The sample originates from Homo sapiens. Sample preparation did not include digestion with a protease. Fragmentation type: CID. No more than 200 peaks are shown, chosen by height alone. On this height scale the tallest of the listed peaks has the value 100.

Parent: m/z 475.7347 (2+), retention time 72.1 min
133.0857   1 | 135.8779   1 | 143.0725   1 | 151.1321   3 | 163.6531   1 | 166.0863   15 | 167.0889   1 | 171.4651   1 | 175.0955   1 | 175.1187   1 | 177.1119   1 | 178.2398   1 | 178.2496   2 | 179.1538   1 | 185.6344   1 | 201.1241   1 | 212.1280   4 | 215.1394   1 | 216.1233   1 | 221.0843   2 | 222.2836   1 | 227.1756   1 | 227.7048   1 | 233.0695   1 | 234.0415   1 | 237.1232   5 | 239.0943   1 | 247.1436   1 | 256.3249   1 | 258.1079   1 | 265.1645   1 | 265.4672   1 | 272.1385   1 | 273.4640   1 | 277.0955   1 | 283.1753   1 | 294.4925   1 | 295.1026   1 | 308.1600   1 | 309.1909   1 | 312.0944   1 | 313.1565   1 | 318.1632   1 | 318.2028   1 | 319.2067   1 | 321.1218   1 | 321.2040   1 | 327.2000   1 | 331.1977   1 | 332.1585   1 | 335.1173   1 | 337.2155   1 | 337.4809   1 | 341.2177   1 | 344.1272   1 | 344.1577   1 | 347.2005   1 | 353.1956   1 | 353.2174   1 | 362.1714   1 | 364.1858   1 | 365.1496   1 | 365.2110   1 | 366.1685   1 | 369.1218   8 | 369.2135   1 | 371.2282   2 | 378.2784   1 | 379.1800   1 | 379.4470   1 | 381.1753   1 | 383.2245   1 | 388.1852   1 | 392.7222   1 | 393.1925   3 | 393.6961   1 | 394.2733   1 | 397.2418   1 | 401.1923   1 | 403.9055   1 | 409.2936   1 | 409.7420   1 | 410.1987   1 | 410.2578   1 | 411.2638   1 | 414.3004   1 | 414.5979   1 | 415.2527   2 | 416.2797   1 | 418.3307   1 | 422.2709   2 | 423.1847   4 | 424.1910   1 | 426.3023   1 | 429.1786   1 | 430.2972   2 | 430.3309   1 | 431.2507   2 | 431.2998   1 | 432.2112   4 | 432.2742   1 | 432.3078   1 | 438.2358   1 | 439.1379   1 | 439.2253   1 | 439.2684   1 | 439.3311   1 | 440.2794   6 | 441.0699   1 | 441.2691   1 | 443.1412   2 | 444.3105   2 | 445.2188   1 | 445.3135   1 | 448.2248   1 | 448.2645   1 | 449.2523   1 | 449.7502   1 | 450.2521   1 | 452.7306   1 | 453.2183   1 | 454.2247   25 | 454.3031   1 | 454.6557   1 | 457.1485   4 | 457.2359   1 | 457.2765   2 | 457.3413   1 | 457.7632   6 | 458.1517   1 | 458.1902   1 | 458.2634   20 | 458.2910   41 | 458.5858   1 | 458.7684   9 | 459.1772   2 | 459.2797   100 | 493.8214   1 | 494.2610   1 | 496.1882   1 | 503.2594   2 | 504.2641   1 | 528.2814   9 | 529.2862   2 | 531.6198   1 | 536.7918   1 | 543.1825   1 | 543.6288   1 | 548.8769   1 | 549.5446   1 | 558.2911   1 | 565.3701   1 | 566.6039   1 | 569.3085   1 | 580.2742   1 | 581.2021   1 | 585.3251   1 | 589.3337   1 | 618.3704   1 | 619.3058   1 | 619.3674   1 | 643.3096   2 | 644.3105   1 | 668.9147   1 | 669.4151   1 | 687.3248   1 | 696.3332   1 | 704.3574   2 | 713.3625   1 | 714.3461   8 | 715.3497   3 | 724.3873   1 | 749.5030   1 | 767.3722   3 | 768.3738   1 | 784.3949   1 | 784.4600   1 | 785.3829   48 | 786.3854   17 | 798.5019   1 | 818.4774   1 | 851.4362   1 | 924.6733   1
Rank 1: FPSPVDAAF
Confidence: 99%
Chemical formula: C46H63N9O13
Monoisotopic mass: 949.4545 Da
Precursor mass error: +0.3 ppm
Intensity explained: 26%
Bonds covered: 5 of 8
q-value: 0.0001
Species: Homo sapiens
Precursor neutral mass: 949.455 Da
Order taken from the database: F1-S3, P4-V5
Annotated peaks: 166.09 [y1] | 167.09 [y1 iso1] | 237.12 [y2] | 258.11 [internal DAA] | 308.16 [y3] | 332.16 [b3] | 423.18 [y4] | 424.19 [y4 iso1] | 528.28 [b5] | 529.29 [b5 iso1] | 619.31 [y6] | 643.31 [b6] | 644.31 [b6 iso1] | 696.33 [b7-H2O] | 714.35 [b7] | 715.35 [b7 iso1] | 767.37 [b8-H2O] | 768.37 [b8-H2O iso1] | 785.38 [b8] | 786.39 [b8 iso1]